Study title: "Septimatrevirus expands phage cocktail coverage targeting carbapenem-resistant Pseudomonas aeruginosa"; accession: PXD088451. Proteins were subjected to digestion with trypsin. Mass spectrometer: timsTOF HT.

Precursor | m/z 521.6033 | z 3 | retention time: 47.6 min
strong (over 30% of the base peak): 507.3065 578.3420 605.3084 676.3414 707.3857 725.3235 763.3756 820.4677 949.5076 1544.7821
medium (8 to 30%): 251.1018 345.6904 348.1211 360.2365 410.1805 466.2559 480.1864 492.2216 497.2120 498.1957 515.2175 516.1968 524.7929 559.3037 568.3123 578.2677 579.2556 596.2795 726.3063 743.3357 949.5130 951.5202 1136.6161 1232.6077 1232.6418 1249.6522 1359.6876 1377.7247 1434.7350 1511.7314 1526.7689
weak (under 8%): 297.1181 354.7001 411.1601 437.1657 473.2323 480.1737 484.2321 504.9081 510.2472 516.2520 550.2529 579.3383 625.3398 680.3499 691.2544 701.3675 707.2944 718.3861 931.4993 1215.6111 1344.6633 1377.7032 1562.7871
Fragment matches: y3 360.2365 | y4 507.3065 | y5 578.3420 | y6 707.3857 | y7 820.4677 | y8 949.5076 | y9++ 524.7929 | y10++ 568.3123 | y11 1249.6522 | y11++ 625.3398 | y12 1377.7032 | y13 1434.7350 | b5 515.2175 | b7 743.3357 | y8-H2O 931.4993 | y8-H2O++ 466.2559 | y10-H2O++ 559.3037 | y11-NH3 1232.6418 | y12-H2O 1359.6876 | y12-H2O++ 680.3499 | b3-NH3 297.1181 | b4-H2O 410.1805 | b4-NH3 411.1601 | b5-H2O 497.2120 | b5-NH3 498.1957 | b6-H2O 596.2795 | b7-H2O 725.3235 | b7-NH3 726.3063 | p 1562.7871
Best hit: QGQNSVEIEAFGKR (very high)
Formula: C66H107N21O23
Calculated monoisotopic mass: 1561.7849 Da
Precursor mass error: +2.0 ppm
Matched intensity: 55%
Bond coverage: 11 of 13
Peptide ends: one end was not made by the enzyme